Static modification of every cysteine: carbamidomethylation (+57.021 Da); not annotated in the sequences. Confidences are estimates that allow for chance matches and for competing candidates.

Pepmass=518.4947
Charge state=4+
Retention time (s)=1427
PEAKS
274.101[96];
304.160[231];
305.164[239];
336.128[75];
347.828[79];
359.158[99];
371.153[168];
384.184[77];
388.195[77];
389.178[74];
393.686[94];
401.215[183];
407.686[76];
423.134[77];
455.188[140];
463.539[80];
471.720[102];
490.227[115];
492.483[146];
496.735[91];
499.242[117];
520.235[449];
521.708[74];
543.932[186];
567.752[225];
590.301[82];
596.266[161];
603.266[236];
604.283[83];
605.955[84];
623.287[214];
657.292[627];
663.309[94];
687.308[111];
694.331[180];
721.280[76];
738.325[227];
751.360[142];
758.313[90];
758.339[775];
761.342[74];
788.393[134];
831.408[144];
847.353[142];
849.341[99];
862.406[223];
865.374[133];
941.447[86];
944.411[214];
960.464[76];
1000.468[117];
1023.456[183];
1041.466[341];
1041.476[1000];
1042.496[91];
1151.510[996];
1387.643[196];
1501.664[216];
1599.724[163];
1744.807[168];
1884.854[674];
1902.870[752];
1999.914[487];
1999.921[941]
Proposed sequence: APSADKNFAQPWTHTDER - near certain, 99%
Modified residues: none
Elemental formula: C90H131N27O30
Precursor error: -2.8 ppm
Share of listed intensity explained: 61%
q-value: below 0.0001
Taxon: Caulobacter vibrioides
Measured neutral mass: 2069.950 Da
Annotated peaks: 1041.476 y8, 1151.510 y9-H2O, 1999.921 y17, 758.339 y6, 1902.870 y16, 1884.854 y16-H2O, 657.292 y5, 520.235 y4, 304.160 y2, 1501.664 y12, 944.411 y7, 1387.643 y11, 543.932 y13+++, 1023.456 y8-H2O, 694.331 y11++, 371.153 PSAD internal, 1744.807 y14, 831.408 b8, 455.188 THTD internal, 1000.468 y17++, 274.101 SAD internal, 605.955 y15+++, 347.828 y8+++, 407.686 b8-NH3++

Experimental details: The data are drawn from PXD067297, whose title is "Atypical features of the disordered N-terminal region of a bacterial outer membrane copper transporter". Sampled organism(s): Caulobacter vibrioides NA1000. Proteins were subjected to digestion with trypsin. The mass spectrometer was timsTOF Pro.